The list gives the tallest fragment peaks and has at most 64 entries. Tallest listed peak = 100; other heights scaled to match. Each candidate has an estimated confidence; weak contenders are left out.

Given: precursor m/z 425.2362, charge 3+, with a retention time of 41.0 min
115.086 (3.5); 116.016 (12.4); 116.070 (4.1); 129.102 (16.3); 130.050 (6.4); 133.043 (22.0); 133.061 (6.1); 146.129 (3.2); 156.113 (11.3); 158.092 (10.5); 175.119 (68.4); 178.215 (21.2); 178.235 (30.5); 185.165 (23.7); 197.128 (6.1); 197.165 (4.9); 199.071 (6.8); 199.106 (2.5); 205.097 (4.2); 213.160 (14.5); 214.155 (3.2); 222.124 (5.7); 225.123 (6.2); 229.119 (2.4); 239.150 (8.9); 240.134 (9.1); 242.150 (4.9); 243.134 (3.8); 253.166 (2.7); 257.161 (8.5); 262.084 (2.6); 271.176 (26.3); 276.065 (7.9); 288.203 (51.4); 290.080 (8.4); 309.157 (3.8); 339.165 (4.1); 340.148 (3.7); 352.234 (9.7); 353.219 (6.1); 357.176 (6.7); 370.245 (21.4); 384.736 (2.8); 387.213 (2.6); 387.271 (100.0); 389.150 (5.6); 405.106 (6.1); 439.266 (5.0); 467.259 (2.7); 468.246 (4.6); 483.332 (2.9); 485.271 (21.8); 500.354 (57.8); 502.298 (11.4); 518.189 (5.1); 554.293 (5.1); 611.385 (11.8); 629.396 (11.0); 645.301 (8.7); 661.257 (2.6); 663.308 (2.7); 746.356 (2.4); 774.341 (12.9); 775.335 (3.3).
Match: KQLDC(cam)ELVIR, possible; alternatively KQLDC(cam)EIVIR, possible
Precursor neutral mass: 1272.687 Da
Matched peaks, assuming the first:
- y1, 175.119
- y2, 288.203
- y3, 387.271
- y4, 500.354
- y5, 629.396
- b2, 257.161
- b3, 370.245
- b4, 485.271
- b5, 645.301
- b6, 774.341
- y1-17, 158.092
- y2-17, 271.176
- y4-17, 483.332
- y5-18, 611.385
- b2-18, 239.150
- b2-17, 240.134
- b3-18, 352.234
- b3-17, 353.219
- b4-18, 467.259
- b4-17, 468.246
- int LV-28, 185.165
- int LV, 213.160
- int QL-28, 214.155
- int EL-18, 225.123
- int LD, 229.119
- int QL, 242.150
- int EL, 243.134
- int C(cam)E-28, 262.084
- int DC(cam), 276.065
- int C(cam)E, 290.080
- int QLD, 357.176
- int LDC(cam), 389.150
- int DC(cam)E, 405.106
- int LDC(cam)E, 518.189
- imm C(cam), 133.043

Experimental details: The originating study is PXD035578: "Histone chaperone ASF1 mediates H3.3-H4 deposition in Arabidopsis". Sample from Arabidopsis thaliana. enzyme=trypsin. Dissociation method: HCD.